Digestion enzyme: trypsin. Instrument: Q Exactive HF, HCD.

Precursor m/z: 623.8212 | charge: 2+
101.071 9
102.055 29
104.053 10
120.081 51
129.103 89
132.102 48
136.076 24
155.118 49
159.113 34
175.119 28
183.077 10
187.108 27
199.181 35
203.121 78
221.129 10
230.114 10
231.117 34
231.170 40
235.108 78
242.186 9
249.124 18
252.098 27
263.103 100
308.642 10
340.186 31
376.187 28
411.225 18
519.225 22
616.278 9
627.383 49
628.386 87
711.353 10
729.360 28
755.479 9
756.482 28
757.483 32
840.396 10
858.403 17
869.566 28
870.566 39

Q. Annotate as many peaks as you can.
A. 132.102 = y1 +L, 231.170 = y2 +V, 231.117 = b2 +VM, 519.225 = b6, 616.278 = b7 +P, 729.360 = b8 +L, 858.403 = b9 +E, 711.353 = b8-H2O, 840.396 = b9-H2O, 203.121 = a2, 340.186 = internal PLE, 411.225 = internal PLEA, 102.055 = immonium E, 104.053 = immonium M

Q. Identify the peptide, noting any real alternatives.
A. VMGSSGPLEASVL, probability 0.99